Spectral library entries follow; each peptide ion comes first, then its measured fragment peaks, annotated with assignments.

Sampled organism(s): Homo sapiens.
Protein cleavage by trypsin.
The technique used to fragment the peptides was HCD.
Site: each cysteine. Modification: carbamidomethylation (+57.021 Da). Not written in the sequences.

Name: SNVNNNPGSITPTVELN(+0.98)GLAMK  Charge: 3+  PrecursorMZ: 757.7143
101.071=14%
120.081=25%
128.094=12%
129.103=52% [y_1-H2O]
130.086=30% [y_1-NH3]
143.118=11% [internal GL-CO]
147.113=44% [y_1]
155.082=11% [internal PG]
169.134=12%
171.113=29% [internal GL]
173.129=100% [internal SI-CO]
181.097=23% [internal TP-H2O]
183.113=12% [internal SI-H2O]
183.149=14%
185.129=11% [internal LA]
185.165=29%
197.129=13% [internal IT-H2O]
199.108=27% [internal TP]
201.123=67% [internal SI]
202.082=63% [b_2]
212.103=14% [internal NP]
213.160=17%
215.139=13% [internal IT]
218.150=18%
224.103=14%
229.119=15% [internal VE]
242.151=11% [internal GLA]
244.166=19%
258.144=12% [internal GSI]
272.161=13%
278.153=15% [y_2]
280.165=11%
282.179=18%
301.151=14% [b_3]
349.189=12% [y_3]
425.176=13%
427.218=14% [internal PTVE]
438.235=12%
456.243=15% [internal PGSIT]
519.298=33% [y_5]
587.313=50% [y_11²⁺]
609.232=12%
626.252=18% [b_6-NH3]
634.322=63% [y_6]
637.841=17% [y_12²⁺]
643.277=23% [b_6]
747.410=37% [y_7]
752.384=11%
753.394=12%
817.417=12%
858.436=12% [y_8-H2O]
866.377=16% [b_9-H2O]
867.366=17% [b_9-NH3]
876.450=49% [y_8]
878.444=13%
883.442=15%
918.444=15%
975.515=24% [y_9]
976.504=11%
1018.505=13%
1076.565=15% [y_10]
1102.526=16%
1173.617=59% [y_11]
1274.652=15% [y_12]
Chance of being right: 0.99

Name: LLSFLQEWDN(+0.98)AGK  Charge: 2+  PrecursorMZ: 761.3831
120.081=20% [immonium F]
129.102=17% [y_1-H2O]
136.075=6%
147.112=9% [y_1]
159.091=4% [immonium W]
186.123=5% [y_2-H2O]
199.180=100% [a_2]
201.122=14% [internal LS]
204.134=28% [y_2]
207.112=22% [internal SF-CO]
227.175=50% [b_2]
228.133=22%
229.117=5%
233.165=4%
235.108=24% [internal SF]
242.148=7% [internal LQ]
258.107=5% [internal QE]
275.171=42% [y_3]
296.196=22% [b_3-H2O]
301.057=4%
313.022=5%
314.207=25% [b_3]
327.202=7%
330.179=7% [internal LSF-H2O]
348.190=20% [internal LSF]
371.190=4% [internal LQE]
389.213=5%
390.197=36% [y_4]
392.068=4%
408.236=4%
415.271=5%
433.281=11% [a_4]
443.264=19% [b_4-H2O]
461.273=16% [b_4]
467.245=4%
490.257=4%
504.240=19%
505.229=22% [y_5]
526.230=4%
552.288=4%
559.221=4%
605.288=6%
688.303=14%
691.301=32% [y_6]
802.332=5% [y_7-H2O]
820.345=28% [y_7]
821.183=5%
830.451=5%
833.322=4%
887.480=7%
912.389=5%
930.390=16% [y_8-H2O]
931.381=26% [y_8-NH3]
946.417=5%
948.400=27% [y_8]
967.501=8%
1061.488=33% [y_9]
1080.601=7%
1193.676=7%
1208.556=13% [y_10]
1294.597=7%
1295.594=45% [y_11]
1480.435=6%
1532.167=6%
Chance of being right: 0.99

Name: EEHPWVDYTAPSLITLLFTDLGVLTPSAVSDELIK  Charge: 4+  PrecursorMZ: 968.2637
110.072=6% [immonium H]
120.082=14% [immonium F]
129.103=8% [y_1-H2O]
130.087=10% [y_1-NH3]
136.077=19% [immonium Y]
147.114=13% [y_1]
157.098=11% [internal GV]
167.083=37% [internal PS-H2O]
185.093=19% [internal PS]
187.146=9% [y_3²⁺]
201.124=9% [internal SL]
215.140=16% [internal IT]
225.161=6%
229.120=6% [internal DL]
238.120=15% [internal APS-H2O]
251.105=11%
256.128=9% [internal APS]
260.198=7% [y_2]
270.182=11% [internal LGV]
280.167=30% [internal PSL-H2O]
284.141=9% [internal PW]
286.141=8% [internal DLG]
298.177=19% [internal PSL]
310.213=9%
327.205=9%
346.142=6% [internal FTD-H2O]
362.138=13%
364.152=9% [internal FTD]
373.283=6% [y_3]
378.142=7% [b_3-H2O]
383.209=6% [internal PWV]
383.268=12% [internal LGVL]
396.153=7% [b_3]
411.263=10% [internal PSLI]
445.197=10% [internal SDEL]
468.250=7%
476.292=12%
494.300=19%
498.238=10% [internal PWVD]
502.327=18% [y_4]
529.792=18% [y_10²⁺]
557.260=6% [internal PSAVSD]
615.315=6%
617.357=7% [y_5]
625.397=6% [internal PSLITL]
704.387=35% [y_6]
728.400=10%
738.479=7%
778.355=8% [b_6]
799.391=8%
803.457=20% [y_7]
874.492=17% [y_8]
893.386=10% [b_7]
912.472=7%
943.529=6%
961.524=25% [y_9]
1056.446=7% [b_8]
1058.580=100% [y_10]
1139.483=9% [b_9-H2O]
1159.635=30% [y_11]
1210.528=15% [b_10-H2O]
1228.531=20% [b_10]
1254.708=6% [y_12-H2O]
1272.712=15% [y_12]
Chance of being right: 0.99